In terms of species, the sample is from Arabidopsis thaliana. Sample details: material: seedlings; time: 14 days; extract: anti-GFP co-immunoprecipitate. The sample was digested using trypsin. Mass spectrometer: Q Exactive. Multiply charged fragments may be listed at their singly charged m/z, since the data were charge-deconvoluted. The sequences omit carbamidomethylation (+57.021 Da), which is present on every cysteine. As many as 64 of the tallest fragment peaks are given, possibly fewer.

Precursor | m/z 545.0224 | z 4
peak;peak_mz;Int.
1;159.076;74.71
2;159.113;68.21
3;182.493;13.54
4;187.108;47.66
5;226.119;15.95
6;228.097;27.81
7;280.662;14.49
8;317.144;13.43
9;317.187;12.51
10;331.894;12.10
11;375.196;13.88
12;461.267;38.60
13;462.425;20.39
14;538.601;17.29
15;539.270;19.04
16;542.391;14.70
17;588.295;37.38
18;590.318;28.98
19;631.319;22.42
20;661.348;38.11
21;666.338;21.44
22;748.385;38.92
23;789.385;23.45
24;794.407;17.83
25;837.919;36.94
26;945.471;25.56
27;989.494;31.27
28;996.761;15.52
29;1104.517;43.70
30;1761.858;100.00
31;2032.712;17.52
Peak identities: TG internal = 159.076, a2 = 159.113, b2 = 187.108, STGA internal = 317.144, y4 = 461.267, y5 = 590.318, y6 = 661.348, y13²⁺ = 666.338, y7 = 748.385, y16²⁺ = 794.407, y17²⁺ = 837.919, y20²⁺ = 945.471, y10 = 989.494, y11 = 1104.517, y18 = 1761.858
Possible peptides:
  VSTGASSNAAKVDGPSSAEGKEK [99%]
Theoretical neutral mass: 2176.0608 Da | Measured neutral mass: 2176.060 Da